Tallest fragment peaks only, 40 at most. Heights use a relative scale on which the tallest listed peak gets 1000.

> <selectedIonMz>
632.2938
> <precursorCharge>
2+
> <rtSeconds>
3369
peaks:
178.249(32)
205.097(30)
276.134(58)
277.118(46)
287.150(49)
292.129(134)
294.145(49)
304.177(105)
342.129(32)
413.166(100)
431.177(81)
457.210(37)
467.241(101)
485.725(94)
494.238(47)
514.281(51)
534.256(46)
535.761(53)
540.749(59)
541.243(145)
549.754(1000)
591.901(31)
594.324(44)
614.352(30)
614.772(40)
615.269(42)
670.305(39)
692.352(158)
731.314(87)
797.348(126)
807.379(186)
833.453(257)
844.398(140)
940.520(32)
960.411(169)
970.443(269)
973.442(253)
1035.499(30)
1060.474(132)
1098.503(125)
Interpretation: FRYPQDYQF - 99%
Modifications: none
Formula: C61H78N14O16
Monoisotopic mass: 1262.5720 Da
Precursor error: +0.8 ppm
Explained intensity: 64%
Backbone bonds with an ion: 6 of 8
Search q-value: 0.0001
Protein's organism: Homo sapiens
Measured neutral mass: 1262.573 Da
Order not shown by the fragments: F1-R2, P4-Q5
Matched peaks: 276.134 y(2)-H2O; 277.118 y(2)-NH3; 287.150 b(2)-NH3; 292.129 internal YQ; 294.145 y(2); 304.177 b(2); 457.210 y(3); 467.241 b(3); 485.725 b(7)^2; 540.749 b(8)-H2O^2; 541.243 b(8)-NH3^2; 549.754 b(8)^2; 692.352 b(5); 797.348 y(6); 807.379 b(6); 960.411 y(7); 970.443 b(7); 1098.503 b(8)

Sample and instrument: The sample is from Homo sapiens. The sample: material: CD34-enriched hematopoietic progenitor cells from mobilized blood; clinical group: benign (no hematological malignancy); extract: HLA class I peptides (W6/32 immunoaffinity); method: nano-LC-MS/MS, Orbitrap Fusion Lumos, CID, positive. Digestion protocol: none (no protease). Fragmentation | CID.